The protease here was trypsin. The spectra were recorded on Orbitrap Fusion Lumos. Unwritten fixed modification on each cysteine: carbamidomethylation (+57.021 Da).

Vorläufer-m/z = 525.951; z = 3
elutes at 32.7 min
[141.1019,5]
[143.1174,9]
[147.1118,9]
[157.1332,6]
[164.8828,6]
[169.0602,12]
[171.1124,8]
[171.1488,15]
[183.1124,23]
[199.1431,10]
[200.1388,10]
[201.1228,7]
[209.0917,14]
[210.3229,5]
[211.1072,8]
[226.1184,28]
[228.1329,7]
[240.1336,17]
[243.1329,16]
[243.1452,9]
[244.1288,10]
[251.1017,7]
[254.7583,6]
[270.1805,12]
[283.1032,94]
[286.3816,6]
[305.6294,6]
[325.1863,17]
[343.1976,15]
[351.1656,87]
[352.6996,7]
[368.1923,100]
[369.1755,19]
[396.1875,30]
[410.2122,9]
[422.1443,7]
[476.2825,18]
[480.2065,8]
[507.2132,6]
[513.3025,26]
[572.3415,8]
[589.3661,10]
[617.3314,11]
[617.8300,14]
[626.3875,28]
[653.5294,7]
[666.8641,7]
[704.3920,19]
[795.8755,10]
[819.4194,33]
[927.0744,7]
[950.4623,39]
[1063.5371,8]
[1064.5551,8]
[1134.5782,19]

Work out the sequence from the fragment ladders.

In neutral form, the 3+ precursor at m/z 525.951 has a mass of 1574.831 Da.

y series, read from the C-terminus, starting from water plus a proton (19.018):
y1 147.1118: +128.0940 = K
y 476.2825: +329.1707 = an unread stretch
y 589.3661: +113.0836 = L/I
y 704.3920: +115.0259 = D
y 819.4194: +115.0274 = D
y 950.4623: +131.0429 = M
y 1063.5371: +113.0748 = L/I
y 1134.5782: +71.0411 = A
From the last y ion to the intact peptide (MH+): 441.26 = an unread stretch

b series, reading in from the N-terminus, initial value a proton (1.007):
b2 244.1288: +243.1215 = a mass that would fit D + K, or R + S
b3 343.1976: +99.0688 = V
b5 513.3025: +170.1049 = a mass that would fit A + V, or G + L/I
b6 626.3875: +113.0850 = L/I

Given the precursor mass, the b ion at 343.1976 and the y ion at 1134.5782 break bonds that are 99.07 apart: V

These steps get as far as <243.1215>VVALMDDL<329.1707>K, leaving the gaps open. L is written for L/I.

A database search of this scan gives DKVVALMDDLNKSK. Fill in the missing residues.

243.1215 = DK (calculated 243.122)
329.1707 = NKS (calculated 329.170)
The whole peptide comes to 1574.834 Da, against 1574.831 measured.

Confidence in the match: very high, 99%
Fragment ions: y1 = 147.1118 | b2-18 = 226.1184 | b2 = 244.1288 | VVA internal = 270.1805 | b3-18 = 325.1863 | b3 = 343.1976 | y6^2 = 352.6996 | y7^2 = 410.2122 | y4 = 476.2825 | b5 = 513.3025 | y5-17 = 572.3415 | y5 = 589.3661 | y11^2 = 617.3314 | y11^2+i = 617.8300 | b6 = 626.3875 | y12^2 = 666.8641 | y6 = 704.3920 | y7 = 819.4194 | y8 = 950.4623 | y9 = 1063.5371 | y10 = 1134.5782